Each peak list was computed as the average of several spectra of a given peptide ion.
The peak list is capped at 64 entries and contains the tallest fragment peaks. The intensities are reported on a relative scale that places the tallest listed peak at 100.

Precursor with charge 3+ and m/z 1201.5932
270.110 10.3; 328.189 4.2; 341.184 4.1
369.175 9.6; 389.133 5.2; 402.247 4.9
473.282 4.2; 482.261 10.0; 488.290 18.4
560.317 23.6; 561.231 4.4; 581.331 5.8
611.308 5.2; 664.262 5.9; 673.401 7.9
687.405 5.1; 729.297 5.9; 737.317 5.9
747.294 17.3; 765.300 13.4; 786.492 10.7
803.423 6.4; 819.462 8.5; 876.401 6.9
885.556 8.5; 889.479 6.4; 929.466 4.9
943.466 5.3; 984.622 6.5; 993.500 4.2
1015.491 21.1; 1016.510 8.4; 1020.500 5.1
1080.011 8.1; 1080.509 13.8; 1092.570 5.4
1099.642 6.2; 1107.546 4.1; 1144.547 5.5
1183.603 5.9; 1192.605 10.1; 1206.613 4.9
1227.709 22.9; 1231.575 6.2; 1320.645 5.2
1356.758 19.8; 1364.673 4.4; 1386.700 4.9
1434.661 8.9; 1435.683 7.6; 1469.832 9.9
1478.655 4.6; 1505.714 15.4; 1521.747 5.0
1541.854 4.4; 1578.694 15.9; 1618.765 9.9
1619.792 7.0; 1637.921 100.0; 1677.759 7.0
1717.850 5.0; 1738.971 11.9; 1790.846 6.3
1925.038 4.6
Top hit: DKM(ox)DAWLSGPNANKIEVVIANNDAMAMGAVEALK
Estimated confidence: 65%
Could also be: DKMDAW(ox)LSGPNANKIEVVIANNDAMAMGAVEALK, probability 20%
The peaks do not settle the modification site.
Protein's organism: Escherichia coli
Peaks accounted for (best match): 1505.714 y15; 1618.765 y16; 1434.661 y14; 1435.683 y14 isotope; 1619.792 y16 isotope; 876.401 b7; 889.479 y9; 1231.575 b11; 943.466 b17++; 1320.645 y13; 1020.500 y10; 687.405 y7; 1717.850 y17; 1206.613 y12; 1478.655 b28-NH3++

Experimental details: This sample is of Escherichia coli origin. Tandem mass spectra were obtained by HCD.